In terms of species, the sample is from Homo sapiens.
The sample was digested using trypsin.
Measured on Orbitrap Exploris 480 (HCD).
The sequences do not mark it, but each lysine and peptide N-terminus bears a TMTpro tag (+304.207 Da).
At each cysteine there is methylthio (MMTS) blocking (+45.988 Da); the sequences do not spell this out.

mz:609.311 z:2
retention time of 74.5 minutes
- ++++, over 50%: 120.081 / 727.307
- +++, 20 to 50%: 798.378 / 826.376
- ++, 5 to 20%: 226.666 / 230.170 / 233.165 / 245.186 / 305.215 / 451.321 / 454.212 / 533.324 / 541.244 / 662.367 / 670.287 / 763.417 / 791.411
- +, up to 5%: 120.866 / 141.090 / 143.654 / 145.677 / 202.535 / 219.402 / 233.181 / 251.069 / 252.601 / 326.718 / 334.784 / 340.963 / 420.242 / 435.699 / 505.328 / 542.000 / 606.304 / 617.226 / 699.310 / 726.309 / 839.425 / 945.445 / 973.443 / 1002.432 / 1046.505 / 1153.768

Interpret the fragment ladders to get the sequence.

The neutral mass calculated from the precursor m/z 609.311 and charge 2+ is 1216.607 Da.

Here is the b series, read from the N-terminus and starting from a proton (1.007):
b1 454.212: +453.205 = C(+45.99) with the terminal +304.21
b2 541.244: +87.032 = S
b3 670.287: +129.043 = E
b4 727.307: +57.020 = G
b5 826.376: +99.069 = V
b6 973.443: +147.067 = F
Delta mass, final b ion to full peptide (MH+ minus water): 226.16 = maybe L/I + L/I

From these steps alone: CSEGVF[gap 226.16].

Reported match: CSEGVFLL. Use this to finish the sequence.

LL weighs 226.168, for the gap of 226.16.
Its calculated mass is 1216.616 Da, and the precursor gives 1216.607.

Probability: 0.98
Fragment ions: 120.081 [imm(F)]; 245.186 [y2]; 305.215 [intact tag]; 454.212 [b1]; 541.244 [b2]; 670.287 [b3]; 699.310 [a4]; 727.307 [b4]; 798.378 [a5]; 826.376 [b5]; 945.445 [a6]; 973.443 [b6]